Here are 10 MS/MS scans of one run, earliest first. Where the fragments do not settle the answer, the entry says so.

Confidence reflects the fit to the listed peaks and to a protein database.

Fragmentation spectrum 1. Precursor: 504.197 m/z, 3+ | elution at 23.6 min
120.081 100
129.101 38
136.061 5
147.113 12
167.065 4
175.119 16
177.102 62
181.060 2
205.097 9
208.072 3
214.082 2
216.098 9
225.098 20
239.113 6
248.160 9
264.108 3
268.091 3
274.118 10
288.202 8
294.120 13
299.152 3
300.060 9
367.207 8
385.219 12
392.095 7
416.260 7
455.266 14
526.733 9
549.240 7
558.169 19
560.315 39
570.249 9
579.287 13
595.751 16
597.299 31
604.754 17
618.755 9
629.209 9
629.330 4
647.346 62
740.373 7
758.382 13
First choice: GFS(+79.97)SSC(+57.02)AHPDHTK (confidence 95%)
Bonds covered: 7 of 12
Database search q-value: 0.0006
Precursor neutral mass: 1509.569 Da
Identified fragments: imm(F) at 120.081 | y1-H2O at 129.101 | y1 at 147.113 | a2 at 177.102 | b2 at 205.097 | int(HT) at 239.113 | y2 at 248.160 | b3-H3PO4 at 274.118 | y5++ at 299.152 | y3-H2O at 367.207 | y3 at 385.219 | y9++ at 526.733 | y10++ at 570.249 | y5-H2O at 579.287 | y5 at 597.299 | y11-H3PO4++ at 604.754

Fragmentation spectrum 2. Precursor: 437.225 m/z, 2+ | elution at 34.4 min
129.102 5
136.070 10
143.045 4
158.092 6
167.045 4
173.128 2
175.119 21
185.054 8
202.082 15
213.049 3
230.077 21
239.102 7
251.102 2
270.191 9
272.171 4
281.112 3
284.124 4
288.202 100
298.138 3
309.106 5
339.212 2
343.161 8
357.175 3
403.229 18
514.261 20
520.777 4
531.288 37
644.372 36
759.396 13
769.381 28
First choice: NDLNELR (confidence 99%)
Bonds covered: 5 of 6
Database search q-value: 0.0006
Precursor neutral mass: 872.435 Da
Identified fragments: y1-NH3 at 158.092 | y1 at 175.119 | a2 at 202.082 | b2-NH3 at 213.049 | b2 at 230.077 | y2-H2O at 270.191 | y2 at 288.202 | b3 at 343.161 | int(LNE) at 357.175 | y4-NH3 at 514.261 | y4 at 531.288 | y5 at 644.372 | y6 at 759.396

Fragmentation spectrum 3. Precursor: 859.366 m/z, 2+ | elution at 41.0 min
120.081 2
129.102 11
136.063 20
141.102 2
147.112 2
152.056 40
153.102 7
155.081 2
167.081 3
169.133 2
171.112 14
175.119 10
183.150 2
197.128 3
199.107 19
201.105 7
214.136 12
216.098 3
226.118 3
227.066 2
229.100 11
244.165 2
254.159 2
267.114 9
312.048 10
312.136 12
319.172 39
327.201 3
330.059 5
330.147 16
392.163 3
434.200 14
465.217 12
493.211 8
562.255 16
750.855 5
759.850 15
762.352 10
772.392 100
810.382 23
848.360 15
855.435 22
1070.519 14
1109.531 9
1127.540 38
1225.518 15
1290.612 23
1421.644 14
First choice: TPMYGSQT(+79.97)PLQDGSR (confidence 95%)
Bonds covered: 8 of 14
Precursor neutral mass: 1716.717 Da
Identified fragments: a2 at 171.112 | y1 at 175.119 | b2 at 199.107 | int(PM-CO) at 201.105 | int(SQ) at 216.098 | int(PM) at 229.100 | b3-H2O at 312.136 | y3 at 319.172 | b3 at 330.147 | int(PMY) at 392.163 | y4 at 434.200 | a4 at 465.217 | b4 at 493.211 | y5 at 562.255 | y14-H3PO4++ at 759.850 | y7 at 772.392 | p-H3PO4++ at 810.382 | b8-H3PO4 at 848.360 | y8-H3PO4 at 855.435 | y10-H3PO4 at 1070.519 | y11-H3PO4 at 1127.540 | y11 at 1225.518 | y12-H3PO4 at 1290.612 | y13-H3PO4 at 1421.644

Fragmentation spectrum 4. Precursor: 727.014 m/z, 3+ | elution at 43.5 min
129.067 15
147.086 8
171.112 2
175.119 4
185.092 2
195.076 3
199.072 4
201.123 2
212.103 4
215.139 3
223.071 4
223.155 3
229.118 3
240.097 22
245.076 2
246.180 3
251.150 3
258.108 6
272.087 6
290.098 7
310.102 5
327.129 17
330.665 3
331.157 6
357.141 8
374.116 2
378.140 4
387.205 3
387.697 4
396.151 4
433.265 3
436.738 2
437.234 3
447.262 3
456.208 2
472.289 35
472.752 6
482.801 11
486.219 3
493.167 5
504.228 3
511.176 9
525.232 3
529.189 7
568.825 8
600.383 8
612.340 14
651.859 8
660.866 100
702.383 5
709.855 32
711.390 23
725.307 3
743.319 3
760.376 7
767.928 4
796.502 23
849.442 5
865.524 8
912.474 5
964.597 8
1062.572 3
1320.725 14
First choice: EQSSDLTPSGDVS(+79.97)PVKPLSR (confidence 99%)
Bonds covered: 8 of 19
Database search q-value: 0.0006
Precursor neutral mass: 2178.020 Da
Identified fragments: y1 at 175.119 | int(PS) at 185.092 | int(LS) at 201.123 | int(LT) at 215.139 | int(DL) at 229.118 | b2-H2O at 240.097 | b2 at 258.108 | int(SSD-H2O) at 272.087 | int(SSD) at 290.098 | b3-H2O at 327.129 | int(PSGD) at 357.141 | y8-H3PO4++ at 433.265 | int(PSGDV) at 456.208 | y4 at 472.289 | y9-H3PO4++ at 482.801 | b5-H2O at 529.189 | y11-H3PO4++ at 568.825 | y5 at 600.383 | y12-H3PO4++ at 612.340 | y13-H3PO4++ at 660.866 | y13++ at 709.855 | y14-H3PO4++ at 711.390 | b7-H2O at 743.319 | y14++ at 760.376 | y15-H3PO4++ at 767.928 | y7 at 796.502 | y8-H3PO4 at 865.524 | y18-H3PO4++ at 912.474 | y9-H3PO4 at 964.597 | y9 at 1062.572 | y13-H3PO4 at 1320.725

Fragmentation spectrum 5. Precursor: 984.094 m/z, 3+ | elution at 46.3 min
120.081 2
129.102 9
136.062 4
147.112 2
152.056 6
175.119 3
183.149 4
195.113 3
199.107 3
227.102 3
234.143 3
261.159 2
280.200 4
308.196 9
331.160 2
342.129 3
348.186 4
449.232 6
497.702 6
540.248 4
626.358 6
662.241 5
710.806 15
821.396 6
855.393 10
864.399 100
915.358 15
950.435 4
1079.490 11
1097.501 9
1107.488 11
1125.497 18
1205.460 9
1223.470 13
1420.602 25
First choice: EREC(+57.02)S(+79.97)PSSPLPPLPEDEEGSEVTNSK (confidence 40%); else EREC(+57.02)SPSS(+79.97)PLPPLPEDEEGSEVTNSK (confidence 40%); else EREC(+57.02)SPS(+79.97)SPLPPLPEDEEGSEVTNSK (confidence 10%)
Precursor neutral mass: 2949.260 Da
Identified fragments under the best match: y1-H2O at 129.102 | y1 at 147.112 | int(PP) at 195.113 | int(PE-CO) at 199.107 | int(PE) at 227.102 | y2 at 234.143 | int(PLP) at 308.196 | y3-NH3 at 331.160 | int(PED) at 342.129 | y3 at 348.186 | y4 at 449.232 | y10++ at 540.248 | y13++ at 710.806 | y8 at 821.396 | y16-H2O++ at 855.393 | y16++ at 864.399 | b8-H3PO4 at 915.358 | y9 at 950.435 | y10 at 1079.490 | b10-H3PO4 at 1125.497 | b10-H2O at 1205.460 | b10 at 1223.470 | y13 at 1420.602

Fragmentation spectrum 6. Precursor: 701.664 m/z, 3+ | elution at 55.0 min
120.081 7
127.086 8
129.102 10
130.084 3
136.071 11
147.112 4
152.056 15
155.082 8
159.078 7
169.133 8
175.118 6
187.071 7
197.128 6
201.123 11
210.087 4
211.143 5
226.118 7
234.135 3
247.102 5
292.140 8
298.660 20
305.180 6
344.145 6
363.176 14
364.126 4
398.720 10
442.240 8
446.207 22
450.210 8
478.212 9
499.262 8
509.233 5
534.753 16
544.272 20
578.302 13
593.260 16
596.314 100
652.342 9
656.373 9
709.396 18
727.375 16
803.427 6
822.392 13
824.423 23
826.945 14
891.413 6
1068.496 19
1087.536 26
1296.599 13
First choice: IPSNFVS(+79.97)PEDLDIPGHASK (confidence 90%); else IPS(+79.97)NFVSPEDLDIPGHASK (confidence 10%)
Bonds covered: 8 of 18
Precursor neutral mass: 2101.970 Da
Identified fragments under the best match: imm(F) at 120.081 | int(PG-CO) at 127.086 | y1-H2O at 129.102 | y1-NH3 at 130.084 | y1 at 147.112 | int(PG) at 155.082 | b2 at 211.143 | int(PGH) at 292.140 | y6++ at 298.660 | y3 at 305.180 | int(DLD) at 344.145 | int(PGHA) at 363.176 | int(VS(+79.97)P) at 364.126 | y4 at 442.240 | int(PGHAS) at 450.210 | y5 at 499.262 | y6-H2O at 578.302 | y6 at 596.314 | y7 at 709.396 | b7-H3PO4 at 727.375 | y8 at 824.423 | b10-H3PO4 at 1068.496 | b12-H3PO4 at 1296.599

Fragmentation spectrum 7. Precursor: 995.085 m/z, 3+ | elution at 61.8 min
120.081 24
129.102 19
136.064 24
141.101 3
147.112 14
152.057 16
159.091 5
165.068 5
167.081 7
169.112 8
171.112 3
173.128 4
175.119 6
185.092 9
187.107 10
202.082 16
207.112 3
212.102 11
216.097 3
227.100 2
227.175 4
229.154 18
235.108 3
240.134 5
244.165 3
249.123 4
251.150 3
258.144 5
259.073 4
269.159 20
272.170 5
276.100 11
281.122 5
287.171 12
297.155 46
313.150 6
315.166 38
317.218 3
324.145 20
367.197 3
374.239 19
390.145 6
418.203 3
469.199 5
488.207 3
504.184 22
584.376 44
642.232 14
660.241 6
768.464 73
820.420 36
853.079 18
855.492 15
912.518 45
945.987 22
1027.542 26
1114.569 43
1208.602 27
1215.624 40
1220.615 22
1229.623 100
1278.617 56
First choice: M(+15.99)QNNSS(+79.97)PSIS(+79.97)PNTSFTSDGSPSPLGGIK (confidence 40%); else M(+15.99)QNNSS(+79.97)PSISPNTS(+79.97)FTSDGSPSPLGGIK (confidence 10%); else M(+15.99)QNNSS(+79.97)PSISPNT(+79.97)SFTSDGSPSPLGGIK (confidence 10%); else M(+15.99)QNNS(+79.97)SPSIS(+79.97)PNTSFTSDGSPSPLGGIK (confidence 5%)
Precursor neutral mass: 2982.233 Da
Identified fragments under the best match: imm(F) at 120.081 | y1-H2O at 129.102 | y1 at 147.112 | b2-CH4SO at 212.102 | y5++ at 244.165 | b2-NH3 at 259.073 | b2 at 276.100 | int(PNT) at 313.150 | y3 at 317.218 | y4 at 374.239 | b3 at 390.145 | b4 at 504.184 | y6 at 584.376 | b6-H3PO4 at 660.241 | y8 at 768.464 | y9 at 855.492 | y10 at 912.518 | y11 at 1027.542 | y12 at 1114.569 | y13 at 1215.624

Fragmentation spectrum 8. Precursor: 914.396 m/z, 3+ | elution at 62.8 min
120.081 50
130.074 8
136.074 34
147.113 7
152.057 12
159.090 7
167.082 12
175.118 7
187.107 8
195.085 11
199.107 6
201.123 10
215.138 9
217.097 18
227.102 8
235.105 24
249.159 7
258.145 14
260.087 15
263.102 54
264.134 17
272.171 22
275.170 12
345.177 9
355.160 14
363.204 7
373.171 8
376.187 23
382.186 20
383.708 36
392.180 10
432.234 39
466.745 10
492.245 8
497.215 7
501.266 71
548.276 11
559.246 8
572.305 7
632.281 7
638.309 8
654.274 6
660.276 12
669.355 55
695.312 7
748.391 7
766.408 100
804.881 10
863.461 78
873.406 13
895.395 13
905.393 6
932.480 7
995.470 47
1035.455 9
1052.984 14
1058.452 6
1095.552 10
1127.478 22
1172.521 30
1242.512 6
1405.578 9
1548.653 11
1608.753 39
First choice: FDIYDPFHPTDEAYS(+79.97)PPPAPEQK (confidence 99%)
Bonds covered: 12 of 22
Precursor neutral mass: 2740.166 Da
Identified fragments: imm(F) at 120.081 | imm(Y) at 136.074 | y1 at 147.113 | int(PT) at 199.107 | int(PE) at 227.102 | a2 at 235.105 | y2-NH3 at 258.145 | b2 at 263.102 | y2 at 275.170 | int(PEQ) at 355.160 | int(PPPA) at 363.204 | b3 at 376.187 | int(PFH) at 382.186 | y7++ at 383.708 | int(DIY) at 392.180 | y8++ at 432.234 | y9-H3PO4++ at 466.745 | int(PPAPE) at 492.245 | int(DPFH) at 497.215 | y4 at 501.266 | y10-H3PO4++ at 548.276 | y5 at 572.305 | b5 at 654.274 | y6 at 669.355 | int(PFHPTD) at 695.312 | y7-H2O at 748.391 | y7 at 766.408 | y15-H3PO4++ at 804.881 | y8 at 863.461 | y16-H3PO4++ at 873.406 | y9-H3PO4 at 932.480 | y18-H3PO4++ at 995.470 | b8 at 1035.455 | y19-H3PO4++ at 1052.984 | y10-H3PO4 at 1095.552 | b13 at 1548.653 | y15-H3PO4 at 1608.753

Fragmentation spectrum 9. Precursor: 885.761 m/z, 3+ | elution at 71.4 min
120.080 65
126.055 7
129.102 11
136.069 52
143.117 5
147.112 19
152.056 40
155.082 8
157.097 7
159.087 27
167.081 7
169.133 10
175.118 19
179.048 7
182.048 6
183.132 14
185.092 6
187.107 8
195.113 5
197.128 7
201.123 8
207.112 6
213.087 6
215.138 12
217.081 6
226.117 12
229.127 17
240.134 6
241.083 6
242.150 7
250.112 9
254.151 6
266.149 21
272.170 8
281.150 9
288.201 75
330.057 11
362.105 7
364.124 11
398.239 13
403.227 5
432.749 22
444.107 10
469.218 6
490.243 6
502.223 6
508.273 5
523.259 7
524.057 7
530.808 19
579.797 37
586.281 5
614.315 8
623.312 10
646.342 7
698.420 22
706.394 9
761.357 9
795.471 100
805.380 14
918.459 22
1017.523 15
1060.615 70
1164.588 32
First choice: IDTTSSASWVAGSFSPVS(+79.97)PPVVDLR (confidence 90%)
Bonds covered: 7 of 24
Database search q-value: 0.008
Precursor neutral mass: 2654.261 Da
Identified fragments: imm(F) at 120.080 | int(SP-CO) at 157.097 | int(SP-H2O) at 167.081 | int(PV-CO) at 169.133 | y1 at 175.118 | int(SP) at 185.092 | int(PP) at 195.113 | int(PV) at 197.128 | a2 at 201.123 | int(DT) at 217.081 | y2 at 288.201 | int(PVS(+79.97)) at 364.124 | y7++ at 398.239 | y3 at 403.227 | y8-H3PO4++ at 432.749 | int(PPVVD) at 508.273 | y10-H3PO4++ at 530.808 | y10++ at 579.797 | y11-H2O++ at 614.315 | y11++ at 623.312 | y6 at 698.420 | y7 at 795.471 | y10-H3PO4 at 1060.615

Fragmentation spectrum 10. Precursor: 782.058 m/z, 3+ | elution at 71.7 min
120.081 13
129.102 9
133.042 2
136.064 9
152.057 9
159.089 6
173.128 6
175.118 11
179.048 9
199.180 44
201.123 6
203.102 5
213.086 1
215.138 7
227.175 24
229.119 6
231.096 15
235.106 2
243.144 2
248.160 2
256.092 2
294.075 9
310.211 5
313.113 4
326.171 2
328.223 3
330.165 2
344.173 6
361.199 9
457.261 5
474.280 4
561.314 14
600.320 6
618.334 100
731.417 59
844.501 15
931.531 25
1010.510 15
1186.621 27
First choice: LLTEVDFNKS(+79.97)DASLLGSLWR (confidence 98%)
Bonds covered: 11 of 19
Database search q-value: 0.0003
Precursor neutral mass: 2343.152 Da
Identified fragments: imm(F) at 120.081 | imm(W) at 159.089 | int(SL-CO) at 173.128 | y1 at 175.118 | a2 at 199.180 | int(SL) at 201.123 | int(TE-CO) at 203.102 | int(TE-H2O) at 213.086 | int(LT) at 215.138 | b2 at 227.175 | int(EV) at 229.119 | int(TE) at 231.096 | int(NK) at 243.144 | b3-H2O at 310.211 | b3 at 328.223 | int(TEV) at 330.165 | y2-NH3 at 344.173 | y2 at 361.199 | b4 at 457.261 | y3 at 474.280 | y4 at 561.314 | y5-H2O at 600.320 | y5 at 618.334 | y6 at 731.417 | y7 at 844.501 | y8 at 931.531 | y18-H3PO4++ at 1010.510 | y11-H3PO4 at 1186.621

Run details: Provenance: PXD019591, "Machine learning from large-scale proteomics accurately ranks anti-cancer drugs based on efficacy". Biological source: Homo sapiens. Experimental condition: material: cancer cell line. Cleaved with trypsin. Instrument of acquisition: Q Exactive Plus.